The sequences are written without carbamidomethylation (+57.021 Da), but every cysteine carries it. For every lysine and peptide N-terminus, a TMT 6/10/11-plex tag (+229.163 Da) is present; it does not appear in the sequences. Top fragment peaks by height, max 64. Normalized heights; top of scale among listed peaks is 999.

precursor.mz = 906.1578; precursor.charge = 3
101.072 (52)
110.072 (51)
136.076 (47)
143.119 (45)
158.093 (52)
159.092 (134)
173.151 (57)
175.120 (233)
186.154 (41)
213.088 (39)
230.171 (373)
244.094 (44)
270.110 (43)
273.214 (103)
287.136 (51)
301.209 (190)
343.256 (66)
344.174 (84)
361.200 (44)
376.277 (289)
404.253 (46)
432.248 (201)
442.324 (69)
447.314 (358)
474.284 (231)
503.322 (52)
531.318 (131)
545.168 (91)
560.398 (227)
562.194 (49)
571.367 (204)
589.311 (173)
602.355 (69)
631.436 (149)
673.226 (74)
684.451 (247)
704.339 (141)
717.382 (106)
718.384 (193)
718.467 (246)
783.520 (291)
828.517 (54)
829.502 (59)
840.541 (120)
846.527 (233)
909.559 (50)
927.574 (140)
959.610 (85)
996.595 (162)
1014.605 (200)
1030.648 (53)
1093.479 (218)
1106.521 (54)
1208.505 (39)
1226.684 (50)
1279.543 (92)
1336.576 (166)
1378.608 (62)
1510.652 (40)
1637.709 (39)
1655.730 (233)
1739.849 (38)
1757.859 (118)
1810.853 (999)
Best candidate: LVEIVGSSPDGCDQAIQSAIAK (0.99)
Modifications: only the fixed ones
Molecular formula: C111[13C]8H200N28[15N]2O39S
Calculated mass: 2715.4519 Da
Error: -0.1 ppm
Matched intensity: 50%
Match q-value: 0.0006
Protein's organism: Cupriavidus necator
Assignments:
101.072 (52) [imm(Q)]
110.072 (51) [?]
136.076 (47) [?]
143.119 (45) [?]
158.093 (52) [?]
159.092 (134) [?]
173.151 (57) [?]
175.120 (233) [?]
186.154 (41) [?]
213.088 (39) [internal PD]
230.171 (373) [tag ion]
244.094 (44) [internal DQ]
270.110 (43) [internal PDG]
273.214 (103) [?]
287.136 (51) [internal QSA]
301.209 (190) [?]
343.256 (66) [b1]
344.174 (84) [?]
361.200 (44) [?]
376.277 (289) [y1]
404.253 (46) [?]
432.248 (201) [?]
442.324 (69) [b2]
447.314 (358) [y2]
474.284 (231) [?]
503.322 (52) [?]
531.318 (131) [?]
545.168 (91) [internal PDGCD]
560.398 (227) [y3]
562.194 (49) [?]
571.367 (204) [b3]
589.311 (173) [?]
602.355 (69) [?]
631.436 (149) [y4]
673.226 (74) [internal PDGCDQ]
684.451 (247) [b4]
704.339 (141) [?]
717.382 (106) [y11²⁺]
718.384 (193) [?]
718.467 (246) [y5]
783.520 (291) [b5]
828.517 (54) [y6-H2O]
829.502 (59) [y6-NH3]
840.541 (120) [b6]
846.527 (233) [y6]
909.559 (50) [b7-H2O]
927.574 (140) [b7]
959.610 (85) [y7]
996.595 (162) [b8-H2O]
1014.605 (200) [b8]
1030.648 (53) [y8]
1093.479 (218) [?]
1106.521 (54) [?]
1208.505 (39) [?]
1226.684 (50) [b10]
1279.543 (92) [?]
1336.576 (166) [?]
1378.608 (62) [?]
1510.652 (40) [?]
1637.709 (39) [?]
1655.730 (233) [?]
1739.849 (38) [b15-H2O]
1757.859 (118) [b15]
1810.853 (999) [?]

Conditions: Material from Cupriavidus necator H16 was analysed. The sample: strain: H16; material: cells. The proteins were cleaved with trypsin. The experiment used Q Exactive as its mass spectrometer. Fragment peaks have been charge-reduced to 1+ wherever their charge could be determined.